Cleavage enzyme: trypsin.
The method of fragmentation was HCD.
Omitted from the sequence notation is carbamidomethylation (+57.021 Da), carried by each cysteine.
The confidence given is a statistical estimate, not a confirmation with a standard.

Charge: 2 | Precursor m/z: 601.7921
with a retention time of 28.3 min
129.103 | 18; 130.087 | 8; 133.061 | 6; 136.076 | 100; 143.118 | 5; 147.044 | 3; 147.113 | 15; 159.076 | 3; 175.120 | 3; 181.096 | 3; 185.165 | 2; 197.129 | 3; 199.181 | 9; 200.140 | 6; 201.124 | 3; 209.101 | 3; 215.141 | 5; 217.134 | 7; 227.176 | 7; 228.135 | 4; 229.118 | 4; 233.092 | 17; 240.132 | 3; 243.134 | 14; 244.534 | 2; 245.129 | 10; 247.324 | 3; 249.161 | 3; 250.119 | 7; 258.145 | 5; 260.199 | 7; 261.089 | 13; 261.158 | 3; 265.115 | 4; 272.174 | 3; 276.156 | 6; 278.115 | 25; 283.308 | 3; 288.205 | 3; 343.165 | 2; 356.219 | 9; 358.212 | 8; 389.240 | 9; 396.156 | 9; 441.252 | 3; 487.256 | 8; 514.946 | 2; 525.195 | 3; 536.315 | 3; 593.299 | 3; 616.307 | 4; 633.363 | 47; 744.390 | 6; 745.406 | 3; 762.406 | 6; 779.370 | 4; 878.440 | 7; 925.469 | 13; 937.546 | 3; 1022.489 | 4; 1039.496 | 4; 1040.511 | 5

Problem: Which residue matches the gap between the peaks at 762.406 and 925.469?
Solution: Taking the difference yields 163.063, in agreement with tyrosine (Y), residue mass 163.063.

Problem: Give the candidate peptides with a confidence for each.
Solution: YNYEPFLEK
Match confidence: very high

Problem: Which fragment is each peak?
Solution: y1-H2O = 129.103 | y1-NH3 = 130.087 | immonium Y = 136.076 | y1 = 147.113 | internal-LE-CO = 215.141 | internal-PF-CO = 217.134 | internal-LE = 243.134 | internal-PF = 245.129 | a2 = 250.119 | y2-H2O = 258.145 | b2-NH3 = 261.089 | internal-FL = 261.158 | y2 = 276.156 | b2 = 278.115 | internal-PFL = 358.212 | y3 = 389.240 | internal-EPFL = 487.256 | y4 = 536.315 | y5 = 633.363 | y6-H2O = 744.390 | y6 = 762.406 | y7 = 925.469 | y8-NH3 = 1022.489

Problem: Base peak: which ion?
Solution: The signal at m/z 136.076 is annotated immonium Y: the immonium ion of tyrosine.

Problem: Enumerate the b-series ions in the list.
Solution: b2.